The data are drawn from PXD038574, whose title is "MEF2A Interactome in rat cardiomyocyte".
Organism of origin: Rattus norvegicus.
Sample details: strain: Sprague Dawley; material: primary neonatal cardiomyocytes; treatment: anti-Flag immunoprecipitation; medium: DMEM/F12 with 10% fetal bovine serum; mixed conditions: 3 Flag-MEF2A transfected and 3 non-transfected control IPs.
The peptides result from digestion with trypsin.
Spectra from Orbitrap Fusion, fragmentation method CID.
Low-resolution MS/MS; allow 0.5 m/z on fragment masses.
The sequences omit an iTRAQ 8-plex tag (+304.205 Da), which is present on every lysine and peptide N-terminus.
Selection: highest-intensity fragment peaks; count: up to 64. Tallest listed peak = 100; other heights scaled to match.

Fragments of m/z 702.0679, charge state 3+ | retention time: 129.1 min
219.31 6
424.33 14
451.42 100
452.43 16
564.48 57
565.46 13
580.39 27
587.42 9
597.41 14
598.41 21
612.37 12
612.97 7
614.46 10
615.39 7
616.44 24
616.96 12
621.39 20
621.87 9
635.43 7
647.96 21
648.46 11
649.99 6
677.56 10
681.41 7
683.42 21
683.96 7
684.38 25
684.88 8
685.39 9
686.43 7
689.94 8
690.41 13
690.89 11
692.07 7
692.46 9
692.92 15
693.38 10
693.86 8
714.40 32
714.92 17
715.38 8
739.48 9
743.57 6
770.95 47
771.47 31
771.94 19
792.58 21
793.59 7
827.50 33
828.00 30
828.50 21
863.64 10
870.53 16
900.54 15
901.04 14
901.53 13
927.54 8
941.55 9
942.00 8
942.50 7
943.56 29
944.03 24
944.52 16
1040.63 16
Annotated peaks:
m/z 451.42: y1+ +K
m/z 564.48: y2+ +L
m/z 677.56: y3+ +L
m/z 792.58: y4+ +D
m/z 863.64: y5+ +A
m/z 683.42: y10++
m/z 739.48: b4+
m/z 870.53: b5+ +M
m/z 927.54: b6+ +G
m/z 1040.63: b7+ +L
m/z 621.39: b9++ +NS
m/z 714.40: b11++ +AD
m/z 770.95: b12++ +L
m/z 827.50: b13++ +L
m/z 612.37: b9-H2O++
m/z 647.96: b10-H2O++
m/z 598.41: a3+
m/z 452.43: y1+ isotope
m/z 565.46: y2+ isotope
m/z 793.59: y4+ isotope
Assignment: SAYLMGLNSADLLK - 99%
Chemical formula: C80[13C]14H158N22[15N]2O27S | Precursor error: -1.9 ppm | Cleavages seen: 9 of 13 | Measured neutral mass: 2103.182 Da